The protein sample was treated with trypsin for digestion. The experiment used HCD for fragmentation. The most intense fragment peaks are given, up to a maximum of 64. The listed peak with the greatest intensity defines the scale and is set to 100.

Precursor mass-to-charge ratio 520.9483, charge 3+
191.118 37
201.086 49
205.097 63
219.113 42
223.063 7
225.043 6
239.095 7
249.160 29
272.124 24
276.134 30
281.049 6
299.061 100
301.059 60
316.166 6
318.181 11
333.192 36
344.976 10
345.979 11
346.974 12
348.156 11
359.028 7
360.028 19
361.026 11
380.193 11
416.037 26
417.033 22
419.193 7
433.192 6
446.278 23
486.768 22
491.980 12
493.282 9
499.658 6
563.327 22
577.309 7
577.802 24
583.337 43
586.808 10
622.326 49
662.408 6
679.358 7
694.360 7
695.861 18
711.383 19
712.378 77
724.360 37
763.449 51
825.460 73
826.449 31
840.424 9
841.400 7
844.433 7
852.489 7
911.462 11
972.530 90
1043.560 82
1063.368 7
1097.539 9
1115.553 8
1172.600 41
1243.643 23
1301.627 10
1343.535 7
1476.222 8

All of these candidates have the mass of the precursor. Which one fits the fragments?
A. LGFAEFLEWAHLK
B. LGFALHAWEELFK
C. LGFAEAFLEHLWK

C.

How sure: confident
Fragment ions: 191.118: internal-FA-CO, 201.086: internal-AE, 205.097: internal-GF, 219.113: internal-FA, 272.124: internal-AEA, 276.134: internal-GFA, 316.166: y2-NH3, 318.181: b3, 333.192: y2, 348.156: internal-FAE, 380.193: internal-LEH, 419.193: internal-FAEA, 446.278: y3, 486.768: y7²⁺, 577.802: y9-H2O²⁺, 583.337: y4, 586.808: y9²⁺, 622.326: y10²⁺, 694.360: y5-H2O, 695.861: y11²⁺, 712.378: y5, 825.460: y6, 972.530: y7, 1043.560: y8, 1097.539: b10-H2O, 1115.553: b10, 1172.600: y9, 1243.643: y10